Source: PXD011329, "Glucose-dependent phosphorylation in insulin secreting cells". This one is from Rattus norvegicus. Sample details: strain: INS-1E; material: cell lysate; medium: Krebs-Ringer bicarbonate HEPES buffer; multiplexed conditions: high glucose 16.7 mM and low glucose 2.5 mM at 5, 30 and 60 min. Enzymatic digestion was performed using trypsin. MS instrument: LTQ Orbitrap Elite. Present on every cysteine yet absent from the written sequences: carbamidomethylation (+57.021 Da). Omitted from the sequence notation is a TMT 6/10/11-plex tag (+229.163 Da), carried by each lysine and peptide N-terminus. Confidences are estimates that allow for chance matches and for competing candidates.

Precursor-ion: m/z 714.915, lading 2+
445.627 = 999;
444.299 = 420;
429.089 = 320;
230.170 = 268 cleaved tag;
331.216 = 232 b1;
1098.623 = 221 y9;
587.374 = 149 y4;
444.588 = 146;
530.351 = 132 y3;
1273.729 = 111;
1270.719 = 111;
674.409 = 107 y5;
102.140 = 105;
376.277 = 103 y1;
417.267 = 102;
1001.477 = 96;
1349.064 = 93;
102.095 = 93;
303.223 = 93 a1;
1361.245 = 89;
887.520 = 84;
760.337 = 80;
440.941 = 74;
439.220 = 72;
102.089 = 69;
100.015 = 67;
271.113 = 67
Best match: TPAQQSGPGK
Confidence: 0.99
Explained intensity: 29%
Bond coverage: 5 of 9
Protein: Protein piccolo (Pclo, Q9JKS6)
Residues: 375-384